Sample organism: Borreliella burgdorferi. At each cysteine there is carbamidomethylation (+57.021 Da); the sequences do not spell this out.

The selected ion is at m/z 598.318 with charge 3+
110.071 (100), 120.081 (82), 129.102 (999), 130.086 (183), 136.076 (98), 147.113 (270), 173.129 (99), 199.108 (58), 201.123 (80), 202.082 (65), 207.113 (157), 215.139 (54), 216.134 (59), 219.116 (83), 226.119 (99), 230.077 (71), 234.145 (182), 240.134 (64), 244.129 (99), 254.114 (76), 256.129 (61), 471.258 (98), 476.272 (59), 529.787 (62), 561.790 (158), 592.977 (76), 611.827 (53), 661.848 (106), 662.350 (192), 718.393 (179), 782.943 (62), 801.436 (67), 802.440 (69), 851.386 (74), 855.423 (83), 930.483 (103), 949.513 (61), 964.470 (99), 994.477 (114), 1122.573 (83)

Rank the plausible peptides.
1. NDKITVKEM[+15.9949]LEEISK, 99%

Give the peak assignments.
129.10 y1-18
130.09 y1-17
147.11 y1
202.08 a2
216.13 y2-18
230.08 b2
234.15 y2
471.26 b4
476.27 y4
529.79 y9-64^2
561.79 y9^2
661.85 y11^2
718.39 y6
801.44 y7-64
802.44 y7-64 13C
930.48 y8-64
994.48 y8
1122.57 y9